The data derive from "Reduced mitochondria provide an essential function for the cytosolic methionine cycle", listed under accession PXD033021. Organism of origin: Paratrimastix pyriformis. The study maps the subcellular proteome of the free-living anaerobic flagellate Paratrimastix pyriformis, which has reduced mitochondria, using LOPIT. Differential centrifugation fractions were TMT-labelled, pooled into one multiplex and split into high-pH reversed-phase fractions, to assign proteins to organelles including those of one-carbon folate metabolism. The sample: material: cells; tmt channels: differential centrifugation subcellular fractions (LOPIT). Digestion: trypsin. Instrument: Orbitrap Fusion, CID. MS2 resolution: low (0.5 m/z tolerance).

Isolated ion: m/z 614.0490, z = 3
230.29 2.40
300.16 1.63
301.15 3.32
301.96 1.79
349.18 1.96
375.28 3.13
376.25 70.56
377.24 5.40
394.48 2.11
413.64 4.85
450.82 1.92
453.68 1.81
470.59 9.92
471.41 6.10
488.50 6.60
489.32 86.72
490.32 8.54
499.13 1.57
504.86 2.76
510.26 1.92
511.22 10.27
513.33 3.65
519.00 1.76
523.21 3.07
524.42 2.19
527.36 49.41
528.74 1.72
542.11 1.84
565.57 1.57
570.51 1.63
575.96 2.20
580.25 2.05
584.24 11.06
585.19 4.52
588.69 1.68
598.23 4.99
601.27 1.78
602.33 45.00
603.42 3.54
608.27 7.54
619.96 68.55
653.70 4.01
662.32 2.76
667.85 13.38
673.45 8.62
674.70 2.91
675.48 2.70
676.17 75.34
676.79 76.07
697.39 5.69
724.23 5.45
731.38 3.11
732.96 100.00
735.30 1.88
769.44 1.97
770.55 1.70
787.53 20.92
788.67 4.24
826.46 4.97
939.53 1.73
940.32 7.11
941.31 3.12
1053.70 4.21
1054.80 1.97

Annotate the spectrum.
376.25 (y1 +K[+229.1629]), 489.32 (y2 +L), 602.33 (y3 +I), 673.45 (y4 +A), 787.53 (y5 +N), 301.15 (b1 +[+229.1629]-A), 511.22 (b3 +PI), 598.23 (b4 +S), 697.39 (b5 +V), 826.46 (b6 +E), 470.59 (b7^2+ +N), 1053.70 (b8 +I), 527.36 (b8^2+), 584.24 (b9^2+ +N), 619.96 (b10^2+ +A), 676.79 (b11^2+ +I), 732.96 (b12^2+ +L), 580.25 (b4-H2O), 667.85 (b11-H2O^2+ or b11-NH3^2+), 377.24 (y1 iso1), 490.32 (y2 iso1), 603.42 (y3 iso1), 788.67 (y5 iso1), 1054.80 (b8 iso1)

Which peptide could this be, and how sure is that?
[+229.1629]-APISVENINAILK[+229.1629]
Confidence: 0.99

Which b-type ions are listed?
b1, b3, b4, b5, b6, b7, b8, b9, b10, b11 and b12.

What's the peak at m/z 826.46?
Identity of m/z 826.46: b6 - the first 6 residues (APISVE), charge 1+.